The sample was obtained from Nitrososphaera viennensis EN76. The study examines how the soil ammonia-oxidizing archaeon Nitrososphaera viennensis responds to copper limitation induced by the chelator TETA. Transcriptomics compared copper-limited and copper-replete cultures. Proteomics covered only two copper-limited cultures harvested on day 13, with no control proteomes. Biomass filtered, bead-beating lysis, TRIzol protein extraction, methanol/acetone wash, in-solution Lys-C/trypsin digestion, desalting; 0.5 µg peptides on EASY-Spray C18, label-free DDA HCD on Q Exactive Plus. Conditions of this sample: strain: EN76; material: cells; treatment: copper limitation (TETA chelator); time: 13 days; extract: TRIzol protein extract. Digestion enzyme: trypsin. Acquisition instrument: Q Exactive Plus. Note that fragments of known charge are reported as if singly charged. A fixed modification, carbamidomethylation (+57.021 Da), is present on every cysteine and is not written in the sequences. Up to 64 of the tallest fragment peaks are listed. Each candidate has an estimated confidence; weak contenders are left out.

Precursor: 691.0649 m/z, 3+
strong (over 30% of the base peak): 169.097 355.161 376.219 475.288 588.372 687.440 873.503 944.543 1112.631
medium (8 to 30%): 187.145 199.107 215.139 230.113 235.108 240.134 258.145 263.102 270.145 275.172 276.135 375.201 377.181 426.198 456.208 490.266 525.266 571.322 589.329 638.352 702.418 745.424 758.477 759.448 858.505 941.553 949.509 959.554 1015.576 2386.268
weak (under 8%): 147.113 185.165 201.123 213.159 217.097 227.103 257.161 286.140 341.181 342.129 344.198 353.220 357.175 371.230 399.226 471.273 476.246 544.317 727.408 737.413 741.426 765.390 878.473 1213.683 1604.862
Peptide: LTFQVIGVTPAADAVLVTQK [99%]
PTMs: none
Elemental formula: C95H159N23O28
Intensity explained: 81%
From protein: AAA family ATPase, CDC48 subfamily protein (cdc48-6, A0A060HU21)
Location: 137-156
Observed mass: 2070.173 Da
Order not fixed by the main ion series: L1-T2, F3-Q4, G7-V8
Ion assignments: 147.113 is y(1), 169.097 is PA internal, 185.165 is VI-CO internal, 187.145 is a(2), 199.107 is TP internal, 201.123 is VT internal, 213.159 is VI internal, 215.139 is b(2), 230.113 is TQ internal, 240.134 is PAA internal, 257.161 is y(2)-H2O, 258.145 is y(2)-NH3, 270.145 is TPA internal, 275.172 is y(2), 276.135 is FQ internal, 286.140 is DAV internal, 341.181 is TPAA internal, 344.198 is b(3)-H2O, 355.161 is PAAD internal, 357.175 is ADAV internal, 371.230 is y(7)-NH3(2+), 375.201 is FQV internal, 376.219 is y(3), 377.181 is TFQ internal, 399.226 is DAVL internal, 426.198 is PAADA internal, 475.288 is y(4), 490.266 is b(4), 525.266 is PAADAV internal, 571.322 is b(5)-H2O, 588.372 is y(5), 589.329 is b(5), 687.440 is y(6), 702.418 is b(6), 741.426 is b(7)-H2O, 758.477 is y(7), 858.505 is b(8), 873.503 is y(8), 941.553 is b(9)-H2O, 944.543 is y(9), 959.554 is b(9), 1015.576 is y(10), 1112.631 is y(11), 1213.683 is y(12)